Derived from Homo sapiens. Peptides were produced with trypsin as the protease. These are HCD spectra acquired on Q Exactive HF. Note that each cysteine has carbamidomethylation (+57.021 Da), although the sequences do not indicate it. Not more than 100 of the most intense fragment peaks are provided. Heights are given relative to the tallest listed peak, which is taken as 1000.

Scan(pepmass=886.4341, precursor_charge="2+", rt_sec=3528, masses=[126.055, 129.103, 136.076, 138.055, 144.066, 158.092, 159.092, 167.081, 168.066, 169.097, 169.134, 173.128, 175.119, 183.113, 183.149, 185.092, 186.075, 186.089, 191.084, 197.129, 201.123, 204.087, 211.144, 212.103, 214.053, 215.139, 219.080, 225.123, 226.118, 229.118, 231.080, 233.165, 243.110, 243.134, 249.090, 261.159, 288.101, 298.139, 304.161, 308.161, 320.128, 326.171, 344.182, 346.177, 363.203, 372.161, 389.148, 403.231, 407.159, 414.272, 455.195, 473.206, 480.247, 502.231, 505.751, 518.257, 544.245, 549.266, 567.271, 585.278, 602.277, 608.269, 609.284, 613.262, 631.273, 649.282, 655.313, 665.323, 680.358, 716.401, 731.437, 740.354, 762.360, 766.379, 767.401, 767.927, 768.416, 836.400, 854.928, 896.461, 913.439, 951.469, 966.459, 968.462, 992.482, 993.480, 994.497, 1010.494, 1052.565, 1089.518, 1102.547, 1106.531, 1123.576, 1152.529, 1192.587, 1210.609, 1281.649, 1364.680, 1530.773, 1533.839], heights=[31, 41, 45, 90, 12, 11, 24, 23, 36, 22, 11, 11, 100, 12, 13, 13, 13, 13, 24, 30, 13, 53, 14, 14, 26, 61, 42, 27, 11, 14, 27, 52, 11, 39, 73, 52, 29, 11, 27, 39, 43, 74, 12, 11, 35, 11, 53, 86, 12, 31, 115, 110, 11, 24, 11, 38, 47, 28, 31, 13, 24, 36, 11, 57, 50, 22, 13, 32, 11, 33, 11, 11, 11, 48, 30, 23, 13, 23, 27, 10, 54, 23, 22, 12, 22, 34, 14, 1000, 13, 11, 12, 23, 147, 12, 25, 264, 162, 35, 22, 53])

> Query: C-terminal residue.
Arginine (R)

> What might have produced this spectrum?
{"ELTM[Oxidation]ASLPFTFDVER": "high"}

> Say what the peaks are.
175.12 y1 +R | 304.16 y2 +E | 403.23 y3 +V | 518.26 y4 +D | 665.32 y5 +F | 766.38 y6 +T | 913.44 y7 +F | 1010.49 y8 +P | 505.75 y8(2+) | 1123.58 y9 +L | 1210.61 y10 +S | 1281.65 y11 +A | 243.13 b2 +EL | 344.18 b3 +T | 649.28 b6 +M[Oxidation]AS | 158.09 y1-NH3 | 992.48 y8-H2O | 1192.59 y10-H2O | 1364.68 y12-CH4SO | 225.12 b2-H2O | 326.17 b3-H2O | 473.21 b4-H2O | 544.25 b5-H2O | 631.27 b6-H2O | 1089.52 b10-H2O | 215.14 a2 | 173.13 int SL-CO | 183.11 int SL-H2O | 183.15 int LP-CO | 191.08 int M[Oxidation]A-CO | 201.12 int SL | 211.14 int LP | 219.08 int M[Oxidation]A | 229.12 int VE | 231.08 int TM[Oxidation]-H2O | 249.09 int TM[Oxidation] | 320.13 int TM[Oxidation]A | 346.18 int PFT | 407.16 int TM[Oxidation]AS | 608.27 int PFTFD

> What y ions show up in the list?
y1, y2, y3, y4, y5, y6, y7, y8, y9, y10 and y11.